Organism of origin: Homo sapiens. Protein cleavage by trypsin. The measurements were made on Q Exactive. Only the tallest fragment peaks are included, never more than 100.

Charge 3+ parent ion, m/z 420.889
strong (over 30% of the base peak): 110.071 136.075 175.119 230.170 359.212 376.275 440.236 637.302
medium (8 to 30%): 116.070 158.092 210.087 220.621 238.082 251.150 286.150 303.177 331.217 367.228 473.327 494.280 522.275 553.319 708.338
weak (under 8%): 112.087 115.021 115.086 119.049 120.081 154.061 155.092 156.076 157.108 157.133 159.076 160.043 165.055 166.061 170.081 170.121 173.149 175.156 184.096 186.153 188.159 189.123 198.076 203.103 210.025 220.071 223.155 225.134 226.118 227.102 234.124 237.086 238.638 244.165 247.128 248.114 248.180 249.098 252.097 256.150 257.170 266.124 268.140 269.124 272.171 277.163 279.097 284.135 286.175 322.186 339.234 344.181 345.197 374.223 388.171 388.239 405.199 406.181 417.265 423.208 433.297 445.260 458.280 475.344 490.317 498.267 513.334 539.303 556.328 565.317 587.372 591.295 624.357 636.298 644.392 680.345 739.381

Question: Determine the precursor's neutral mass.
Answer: It comes to 1259.645 Da, via (m/z − 1.00728) × 3.

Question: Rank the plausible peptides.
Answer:
1) [TMT6plex]-EYN[Deamidated]ALHQR (very high)

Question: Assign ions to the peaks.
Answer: 110.071 -> imm(H); 112.087 -> imm(R-NH3); 136.075 -> imm(Y); 157.108 -> y1-H2O; 158.092 -> y1-NH3; 175.119 -> y1; 220.621 -> y3^2; 223.155 -> int LH-CO; 230.170 -> cleaved tag; 251.150 -> int LH; 266.124 -> int HQ; 277.163 -> y4^2; 279.097 -> int YN[Deamidated]; 286.150 -> y2-NH3; 303.177 -> y2; 322.186 -> int ALH; 331.217 -> a1; 359.212 -> b1; 423.208 -> y3-NH3; 440.236 -> y3; 494.280 -> a2; 522.275 -> b2; 553.319 -> y4; 624.357 -> y5; 637.302 -> b3; 680.345 -> a4; 708.338 -> b4; 739.381 -> y6